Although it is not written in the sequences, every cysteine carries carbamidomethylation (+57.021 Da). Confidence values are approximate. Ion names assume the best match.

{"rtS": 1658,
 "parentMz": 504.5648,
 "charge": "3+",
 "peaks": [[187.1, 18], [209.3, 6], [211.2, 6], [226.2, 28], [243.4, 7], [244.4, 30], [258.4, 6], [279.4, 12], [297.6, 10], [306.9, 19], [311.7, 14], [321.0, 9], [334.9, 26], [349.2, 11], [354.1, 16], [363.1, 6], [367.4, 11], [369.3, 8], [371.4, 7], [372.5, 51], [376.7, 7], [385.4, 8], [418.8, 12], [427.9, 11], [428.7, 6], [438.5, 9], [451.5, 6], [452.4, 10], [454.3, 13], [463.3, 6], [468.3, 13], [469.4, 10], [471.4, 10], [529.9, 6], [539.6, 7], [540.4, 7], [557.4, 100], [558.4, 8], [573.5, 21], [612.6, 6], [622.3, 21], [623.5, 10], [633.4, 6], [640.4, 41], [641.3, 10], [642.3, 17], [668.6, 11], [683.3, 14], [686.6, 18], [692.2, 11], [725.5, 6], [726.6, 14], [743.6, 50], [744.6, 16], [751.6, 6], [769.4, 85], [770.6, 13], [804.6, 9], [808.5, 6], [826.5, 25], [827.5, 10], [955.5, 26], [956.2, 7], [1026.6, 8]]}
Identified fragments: 244.4 y2+ +PK, 557.4 y5+ +ANK, 279.4 y5++, 686.6 y6+ +E, 743.6 y7+ +G, 529.9 y9++ +WE, 573.5 y10++ +S, 642.3 y11++ +H, 367.4 b4+, 454.3 b5+ +S, 640.4 b6+ +W, 321.0 b6++, 769.4 b7+ +E, 385.4 b7++, 826.5 b8+ +G, 955.5 b9+ +E, 1026.6 b10+ +A, 683.3 b13++ +NKP, 725.5 y7-H2O+, 427.9 y8-H2O++, 349.2 b4-H2O+, 622.3 b6-H2O+, 808.5 b8-H2O+, 372.5 y3+ or y7++, 558.4 y5+ iso1, 623.5 b6-H2O+ iso1, 641.3 b6+ iso1, 744.6 y7+ iso1, 770.6 b7+ iso1, 827.5 b8+ iso1
Sequence: [Formyl]-GGSHSWEGEANKPK, probability 80%; alternatively GGS[Formyl]HSWEGEANKPK, probability 5%
The peaks do not settle the modification site.
Neutral mass: 1510.673 Da

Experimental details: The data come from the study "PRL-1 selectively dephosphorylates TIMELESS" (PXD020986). Sample origin: Drosophila melanogaster. Sample conditions: strain: S2; material: cells, immunoprecipitated gel band. Digest: trypsin. Fragmentation: CID; instrument: LTQ Orbitrap Elite. Fragments were measured at unit resolution, so match them within 0.5 m/z.